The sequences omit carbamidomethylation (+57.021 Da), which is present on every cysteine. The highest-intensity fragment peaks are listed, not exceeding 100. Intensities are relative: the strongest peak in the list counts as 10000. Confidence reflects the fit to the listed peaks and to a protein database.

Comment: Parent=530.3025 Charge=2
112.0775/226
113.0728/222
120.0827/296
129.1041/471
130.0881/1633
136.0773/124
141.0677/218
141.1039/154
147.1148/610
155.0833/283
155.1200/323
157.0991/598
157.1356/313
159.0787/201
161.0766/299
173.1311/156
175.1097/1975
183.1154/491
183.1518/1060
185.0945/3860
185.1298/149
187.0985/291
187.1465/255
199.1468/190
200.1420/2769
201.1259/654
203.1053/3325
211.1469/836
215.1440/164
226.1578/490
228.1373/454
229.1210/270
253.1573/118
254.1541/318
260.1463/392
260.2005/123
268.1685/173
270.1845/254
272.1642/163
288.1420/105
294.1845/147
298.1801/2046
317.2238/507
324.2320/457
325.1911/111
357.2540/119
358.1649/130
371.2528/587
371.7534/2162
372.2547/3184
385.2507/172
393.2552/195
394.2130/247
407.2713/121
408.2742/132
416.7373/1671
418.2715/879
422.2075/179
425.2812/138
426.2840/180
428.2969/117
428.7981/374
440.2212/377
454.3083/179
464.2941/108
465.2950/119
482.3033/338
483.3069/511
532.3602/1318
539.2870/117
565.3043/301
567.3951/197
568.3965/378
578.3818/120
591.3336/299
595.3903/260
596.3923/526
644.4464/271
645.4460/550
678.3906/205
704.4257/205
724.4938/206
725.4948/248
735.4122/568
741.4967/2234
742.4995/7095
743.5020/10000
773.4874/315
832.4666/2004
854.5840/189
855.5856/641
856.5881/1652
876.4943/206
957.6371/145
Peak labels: {"147.11": "y1", "294.18": "y2", "393.26": "y3", "565.30": "y5", "678.39": "y6", "735.41": "y7", "832.47": "y8", "416.74": "y8²⁺", "228.14": "b2", "325.19": "b3", "129.10": "y1-H2O", "130.09": "y1-NH3", "200.14": "a2", "120.08": "F immonium"}
Possible peptides:
* NLPGLGDVFK, probability 90%
Chemical formula: C49H78N12O14; Theoretical neutral mass: 1058.5760 Da; Explained intensity: 16%; Bond coverage: 7 of 9; Residues the ladder does not order: N1-L2, G6-D7

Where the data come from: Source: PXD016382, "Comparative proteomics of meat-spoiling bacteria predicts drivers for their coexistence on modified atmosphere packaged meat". Experimental condition: material: bacterial cells; medium: meat simulation medium; time: exponential growth phase. Digestion of the proteins employed trypsin. How were the spectra acquired? On Q Exactive HF-X, using HCD.